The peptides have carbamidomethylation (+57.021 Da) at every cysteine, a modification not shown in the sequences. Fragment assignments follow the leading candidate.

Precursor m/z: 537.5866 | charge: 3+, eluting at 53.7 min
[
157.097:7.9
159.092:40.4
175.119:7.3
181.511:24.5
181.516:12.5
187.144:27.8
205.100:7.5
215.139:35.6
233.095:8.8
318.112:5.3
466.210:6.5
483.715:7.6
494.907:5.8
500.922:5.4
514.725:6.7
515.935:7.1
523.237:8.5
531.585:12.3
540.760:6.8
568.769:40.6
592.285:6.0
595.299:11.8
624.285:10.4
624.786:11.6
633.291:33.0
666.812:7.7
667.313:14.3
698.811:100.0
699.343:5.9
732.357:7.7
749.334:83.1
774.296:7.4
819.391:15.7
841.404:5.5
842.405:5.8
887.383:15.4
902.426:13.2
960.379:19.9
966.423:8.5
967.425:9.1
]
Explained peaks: y1 (175.119), y4 (595.299), y5 (732.357), y6 (819.391), y7 (966.423), y7 2+ (483.715), y9 2+ (568.769), y10 2+ (633.291), y11 2+ (698.811), y11 3+ (466.210), y12 2+ (749.334), b2 (215.139), y7-CH4SO (902.426), y10-H2O 2+ (624.285), y11-CH4SO 2+ (666.812), a2 (187.144), p-H2O 3+ (531.585), int. TM-CO (205.100), int. TM (233.095), int. MEG (318.112), W immonium (159.092), y10-H2O 2+ 13C (624.786), y7 13C (967.425)
Best hit: ITMEGIM(ox)SHSWFR, probability 99%
Elemental formula: C71H107N19O20S2
Monoisotopic mass: 1609.7381 Da
Error: -0.1 ppm
Bonds covered: 9 of 12
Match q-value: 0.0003
Stretches of unproven order: G5-I6, S10-F12

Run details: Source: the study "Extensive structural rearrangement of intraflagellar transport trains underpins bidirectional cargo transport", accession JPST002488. The sample analysed here came from Chlamydomonas reinhardtii. The study determines the structure of retrograde intraflagellar transport trains in Chlamydomonas cilia using cryo-electron tomography and in situ cross-linking mass spectrometry. Cilia from a temperature-sensitive dynein-2 mutant, shifted to the restrictive temperature to enrich retrograde trains, were cross-linked with DSSO during deciliation. Size-exclusion fractions of the digest were analysed by LC-MS in two independent preparations. Deciliated cilia cross-linked in situ with 1 mM DSSO, acetone precipitated, reduced, alkylated, digested with trypsin/LysC, C18 desalted, fractionated by Superdex 30 size exclusion chromatography; Orbitrap Eclipse LC-MS with FAIMS at several compensation voltages. Sample details: strain: CC-4422 (dhc1b-3, mt+); genotype: dhc1b-3 temperature-sensitive dynein-2 heavy chain mutant; material: cilia; treatment: 34 °C for 10 hours, in situ DSSO cross-linking; medium: Tris-acetate-phosphate (TAP); extract: DSSO cross-linked peptides, size exclusion chromatography fraction; fraction: SEC B12. The enzyme used for digestion was trypsin. The experiment used Orbitrap Eclipse as its mass spectrometer.